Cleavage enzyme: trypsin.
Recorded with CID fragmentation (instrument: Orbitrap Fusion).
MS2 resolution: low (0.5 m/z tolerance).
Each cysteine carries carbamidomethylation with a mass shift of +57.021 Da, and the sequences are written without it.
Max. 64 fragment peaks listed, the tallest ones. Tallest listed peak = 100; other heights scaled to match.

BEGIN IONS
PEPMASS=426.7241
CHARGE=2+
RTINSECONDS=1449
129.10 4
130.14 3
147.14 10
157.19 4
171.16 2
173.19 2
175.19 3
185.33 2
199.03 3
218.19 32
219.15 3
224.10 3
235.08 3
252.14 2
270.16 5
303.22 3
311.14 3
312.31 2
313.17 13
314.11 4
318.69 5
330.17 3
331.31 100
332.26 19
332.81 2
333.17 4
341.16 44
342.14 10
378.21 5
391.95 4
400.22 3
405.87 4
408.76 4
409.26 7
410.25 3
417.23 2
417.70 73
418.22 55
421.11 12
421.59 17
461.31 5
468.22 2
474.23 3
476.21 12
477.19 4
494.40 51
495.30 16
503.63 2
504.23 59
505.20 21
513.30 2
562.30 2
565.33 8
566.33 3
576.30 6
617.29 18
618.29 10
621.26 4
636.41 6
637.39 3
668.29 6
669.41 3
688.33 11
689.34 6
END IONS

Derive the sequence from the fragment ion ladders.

The precursor sits at m/z 426.7241 with charge 2+, so the neutral mass is 851.434 Da.

y ions, from the C-terminus, starting at water plus a proton (19.018):
y1 147.14: +128.12 = K/Q
y2 218.19: +71.05 = A
y3 331.31: +113.12 = L/I
y4 494.40: +163.09 = Y
y5 565.33: +70.93 = A
y6 636.41: +71.08 = A
How far from the last y ion to MH+? 216.03 = possibly D + T, or E + S

These steps get as far as <216.03>AAYLA(K/Q), leaving the gaps open. Read L as L or I.

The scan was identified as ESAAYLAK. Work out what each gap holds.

The gap of 216.03 is ES, calculated 216.075.
The whole peptide comes to 851.439 Da, against 851.434 measured.

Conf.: 99%
Ions assigned: 147.14 y1; 218.19 y2; 331.31 y3; 494.40 y4; 565.33 y5; 636.41 y6; 129.10 y1-H2O; 313.17 y3-H2O; 199.03 b2-H2O; 270.16 b3-H2O; 341.16 b4-H2O; 504.23 b5-H2O; 617.29 b6-H2O; 688.33 b7-H2O; 417.70 parent-H2O²⁺; 495.30 y4+i; 505.20 b5-H2O+i; 566.33 y5+i; 618.29 b6-H2O+i; 637.39 y6+i; 689.34 b7-H2O+i